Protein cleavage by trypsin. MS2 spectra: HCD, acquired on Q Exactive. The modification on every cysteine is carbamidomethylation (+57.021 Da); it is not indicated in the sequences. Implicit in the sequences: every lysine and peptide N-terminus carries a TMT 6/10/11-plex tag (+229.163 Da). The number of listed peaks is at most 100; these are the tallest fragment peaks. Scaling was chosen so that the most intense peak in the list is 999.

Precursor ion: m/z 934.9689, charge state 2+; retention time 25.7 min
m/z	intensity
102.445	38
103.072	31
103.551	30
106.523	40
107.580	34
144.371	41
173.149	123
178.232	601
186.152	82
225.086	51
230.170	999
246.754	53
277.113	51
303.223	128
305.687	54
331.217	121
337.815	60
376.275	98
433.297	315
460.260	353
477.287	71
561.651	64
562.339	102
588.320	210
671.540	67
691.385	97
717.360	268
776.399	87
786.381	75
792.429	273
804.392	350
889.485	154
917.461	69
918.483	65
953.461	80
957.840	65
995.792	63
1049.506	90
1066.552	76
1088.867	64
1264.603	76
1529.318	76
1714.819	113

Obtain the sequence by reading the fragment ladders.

Neutral mass 1867.923 Da (precursor m/z 934.9689, 2+).

Series: y; read from: C-terminus; start: water plus a proton (19.018):
y1 376.275: +357.257 = K(+229.16)
y2 433.297: +57.022 = G
y3 562.339: +129.042 = E
y4 691.385: +129.046 = E
y5 792.429: +101.044 = T
The whole peptide (MH+) lies 1076.50 above the last y ion, matching a gap of unknown composition

The b series goes from the N-terminus, and its starting value is a proton (1.007):
b1 331.217: +330.210 = T with the terminal +229.16
b2 460.260: +129.043 = E
b3 588.320: +128.060 = Q
b4 717.360: +129.040 = E
b5 804.392: +87.032 = S

From b 804.392, y 792.429 and the neutral mass: 273.12 = a gap, perhaps C(+57.02) + L/I, or S + W

So far the sequence reads TEQES[gap 273.12]TEEGK, with masses in place of the unread parts.

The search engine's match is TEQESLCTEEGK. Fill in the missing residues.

- LC[+57.0215]: calculated 273.115, observed 273.12
Whole peptide: calculated 1867.924 Da, measured 1867.923.

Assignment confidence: 0.99
Ion assignments: cleaved tag 230.170 | a1 303.223 | b1 331.217 | y1 376.275 | y2 433.297 | b2 460.260 | y3 562.339 | b3 588.320 | y4 691.385 | b4 717.360 | a5 776.399 | b5-H2O 786.381 | y5 792.429 | b5 804.392